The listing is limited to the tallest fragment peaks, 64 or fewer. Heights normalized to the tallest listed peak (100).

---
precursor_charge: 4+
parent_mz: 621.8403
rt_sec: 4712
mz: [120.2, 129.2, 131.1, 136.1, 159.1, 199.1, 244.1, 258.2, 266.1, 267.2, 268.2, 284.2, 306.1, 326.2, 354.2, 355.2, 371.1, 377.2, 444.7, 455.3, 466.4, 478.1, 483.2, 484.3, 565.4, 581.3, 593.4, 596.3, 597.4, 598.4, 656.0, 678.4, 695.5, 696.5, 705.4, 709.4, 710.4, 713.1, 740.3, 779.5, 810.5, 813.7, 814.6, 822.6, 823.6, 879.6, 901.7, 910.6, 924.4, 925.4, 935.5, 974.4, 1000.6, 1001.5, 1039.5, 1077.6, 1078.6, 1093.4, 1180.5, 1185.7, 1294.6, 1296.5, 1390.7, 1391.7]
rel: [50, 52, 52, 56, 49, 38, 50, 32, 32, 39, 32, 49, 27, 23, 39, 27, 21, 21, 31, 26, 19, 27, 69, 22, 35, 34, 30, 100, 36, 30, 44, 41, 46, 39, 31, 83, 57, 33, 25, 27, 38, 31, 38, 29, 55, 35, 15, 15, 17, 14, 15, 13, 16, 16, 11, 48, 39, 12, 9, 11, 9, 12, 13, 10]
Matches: {"QELLDQLETSHLPASILLAQHK": "very high"}
PTMs: none
Molecular formula: C110H182N30O35
Calculated mass: 2483.3384 Da
Error: -2.5 ppm
Explained intensity: 39%
Bond coverage: 10 of 21
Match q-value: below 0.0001
Protein match: CDK-activating kinase assembly factor MAT1 (mnat1, P51951)
Protein positions: 181-202
Organism: Xenopus laevis
Annotation: y1-H2O at 129.2, b2 at 258.2, y2-H2O at 266.1, y2 at 284.2, b3-NH3 at 354.2, b3 at 371.1, y8^2+ at 455.3, y4 at 483.2, b5-H2O at 581.3, y5 at 596.3, y5 M+1 at 597.4, b12-H2O^2+ at 695.5, y19^3+ at 705.4, y6 at 709.4, b14-H2O^2+ at 779.5, y16^2+ at 879.6, y10 at 1077.6, y10 M+1 at 1078.6, b11 at 1294.6

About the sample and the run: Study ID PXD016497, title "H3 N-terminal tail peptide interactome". The sample originates from Xenopus laevis. The sample: material: egg extract; extract: biotinylated H3.3 N-terminal tail peptide pull-down, streptavidin beads. The digesting enzyme was trypsin. Instrument used: Orbitrap Fusion. Fragmentation used: HCD. Expect fragment mass errors of up to 0.5 m/z.